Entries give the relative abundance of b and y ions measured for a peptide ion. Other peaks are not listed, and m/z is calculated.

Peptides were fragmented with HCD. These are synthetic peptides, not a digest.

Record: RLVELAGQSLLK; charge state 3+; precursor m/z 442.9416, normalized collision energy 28
147.113 (110) (y1)
249.655 (30) (b4(2+))
260.197 (90) (y2)
270.192 (40) (b2)
306.197 (10) (b5(2+))
358.719 (40) (y7(2+))
369.261 (180) (b3)
373.281 (30) (y3)
460.313 (150) (y4)
498.303 (999) (b4)
588.372 (80) (y5)
611.388 (719) (b5)
645.393 (709) (y6)
682.425 (80) (b6)
716.430 (420) (y7)
739.446 (20) (b7)
829.514 (50) (y8)

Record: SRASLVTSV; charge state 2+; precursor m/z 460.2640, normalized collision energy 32
118.086 (400) (y1)
205.118 (889) (y2)
306.166 (110) (y3)
307.685 (20) (b6(2+))
315.178 (20) (b3)
358.208 (60) (b7(2+))
402.210 (90) (b4)
515.294 (899) (b5)
614.362 (999) (b6)
715.410 (500) (b7)
802.442 (250) (b8)

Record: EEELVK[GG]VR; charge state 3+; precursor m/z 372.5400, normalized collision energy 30
175.119 (440) (y1)
258.666 (100) (y3(2+))
259.092 (120) (b2)
274.187 (999) (y2)
308.200 (170) (y4(2+))
364.742 (20) (y5(2+))
388.135 (130) (b3)
501.219 (20) (b4)
516.325 (809) (y3)
615.394 (300) (y4)
728.478 (30) (y5)

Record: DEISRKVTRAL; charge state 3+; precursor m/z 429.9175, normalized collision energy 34
132.102 (10) (y1)
245.077 (190) (b2)
414.732 (10) (b7(2+))
422.280 (40) (y7(2+))
460.288 (140) (y4)
465.796 (719) (y8(2+))
522.338 (999) (y9(2+))
559.356 (60) (y5)
586.859 (110) (y10(2+))
687.451 (30) (y6)

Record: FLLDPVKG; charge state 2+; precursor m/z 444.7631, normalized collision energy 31
204.134 (679) (y2)
261.160 (420) (b2)
303.203 (50) (y3)
374.244 (20) (b3)
400.255 (999) (y4)
489.271 (30) (b4)
515.282 (240) (y5)
586.324 (20) (b5)
628.366 (619) (y6)
741.451 (210) (y7)

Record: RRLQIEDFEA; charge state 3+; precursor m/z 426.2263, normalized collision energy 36
277.680 (30) (b4(2+))
334.222 (20) (b5(2+))
398.743 (100) (b6(2+))
426.294 (30) (b3)
456.257 (999) (b7(2+))
529.791 (40) (b8(2+))
594.312 (10) (b9(2+))
911.506 (10) (b7)